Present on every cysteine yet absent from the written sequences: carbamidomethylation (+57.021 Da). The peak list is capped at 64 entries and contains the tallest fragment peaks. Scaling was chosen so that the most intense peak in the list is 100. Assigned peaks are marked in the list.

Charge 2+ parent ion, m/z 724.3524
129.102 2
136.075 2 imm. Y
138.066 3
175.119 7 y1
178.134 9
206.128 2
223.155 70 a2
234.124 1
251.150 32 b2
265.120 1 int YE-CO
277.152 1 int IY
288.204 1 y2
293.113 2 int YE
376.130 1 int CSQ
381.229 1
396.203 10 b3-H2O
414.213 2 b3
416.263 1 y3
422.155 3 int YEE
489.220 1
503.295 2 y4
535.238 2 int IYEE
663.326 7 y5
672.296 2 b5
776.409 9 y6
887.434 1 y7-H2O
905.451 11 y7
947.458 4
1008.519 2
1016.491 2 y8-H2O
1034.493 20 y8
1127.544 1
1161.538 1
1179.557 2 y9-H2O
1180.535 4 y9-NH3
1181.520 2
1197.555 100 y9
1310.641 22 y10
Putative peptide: HIYEEICSQLR, probability 0.99
Monoisotopic mass: 1446.6925 Da; Bond coverage: 10 of 10; Protein match: Exportin-1 (CRM1, P30822); Location: 418-428

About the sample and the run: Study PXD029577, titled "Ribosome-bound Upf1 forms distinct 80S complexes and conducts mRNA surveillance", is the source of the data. Sampled organism(s): Saccharomyces cerevisiae. Sample conditions: method: Orbitrap Fusion Lumos, C-terminal FLAG tag dataset. The sample was digested using trypsin.